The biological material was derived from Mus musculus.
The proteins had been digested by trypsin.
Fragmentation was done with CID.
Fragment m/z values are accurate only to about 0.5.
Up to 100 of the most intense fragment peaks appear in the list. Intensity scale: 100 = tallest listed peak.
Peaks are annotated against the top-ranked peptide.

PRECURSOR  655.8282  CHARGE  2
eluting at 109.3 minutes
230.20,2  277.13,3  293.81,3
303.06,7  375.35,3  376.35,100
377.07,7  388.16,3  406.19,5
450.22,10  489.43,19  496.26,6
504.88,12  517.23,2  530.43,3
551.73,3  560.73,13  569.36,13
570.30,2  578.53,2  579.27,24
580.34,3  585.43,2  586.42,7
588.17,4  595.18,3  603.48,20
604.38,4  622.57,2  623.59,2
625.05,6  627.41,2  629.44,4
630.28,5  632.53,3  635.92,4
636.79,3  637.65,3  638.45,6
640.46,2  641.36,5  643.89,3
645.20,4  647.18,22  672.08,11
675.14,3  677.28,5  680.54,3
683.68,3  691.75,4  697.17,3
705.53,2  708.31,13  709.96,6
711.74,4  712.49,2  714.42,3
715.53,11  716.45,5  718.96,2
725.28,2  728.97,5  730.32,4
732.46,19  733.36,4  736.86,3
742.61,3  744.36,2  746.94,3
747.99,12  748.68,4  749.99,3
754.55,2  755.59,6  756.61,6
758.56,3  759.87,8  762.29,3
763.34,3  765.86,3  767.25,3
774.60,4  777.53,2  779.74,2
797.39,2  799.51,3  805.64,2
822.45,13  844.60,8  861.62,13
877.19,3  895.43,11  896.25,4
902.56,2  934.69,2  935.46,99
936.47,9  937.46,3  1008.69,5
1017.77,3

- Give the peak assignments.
  376.35 is y1 +K(+229.16), 489.43 is y2 +L, 603.48 is y3 +N, 732.46 is y4 +E, 861.62 is y5 +E, 1008.69 is y6 +F, 504.88 is y6^2, 569.36 is y7^2 +E, 450.22 is b3 +(+42.01)-MEF, 579.27 is b4 +E, 708.31 is b5 +E, 822.45 is b6 +N, 935.46 is b7 +L, 585.43 is y3-H2O, 586.42 is y3-NH3, 715.53 is y4-NH3, 844.60 is y5-NH3, 647.18 is precursor-H2O^2, 580.34 is b4 M+1, 604.38 is y3 M+1, 716.45 is y4-NH3 M+1, 733.36 is y4 M+1, 936.47 is b7 M+1

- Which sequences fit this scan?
  (+42.01)-MEFEENLK(+229.16)
Confidence in the match: 99%

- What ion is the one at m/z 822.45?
  m/z 822.45 is b6: the first 6 residues (MEFEEN), charge 1+.

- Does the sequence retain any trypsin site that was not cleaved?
  Missed cleavages: none.

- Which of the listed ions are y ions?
  y1, y2, y3, y4, y5, y6 and y7.

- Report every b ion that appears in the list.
  b3, b4, b5, b6 and b7.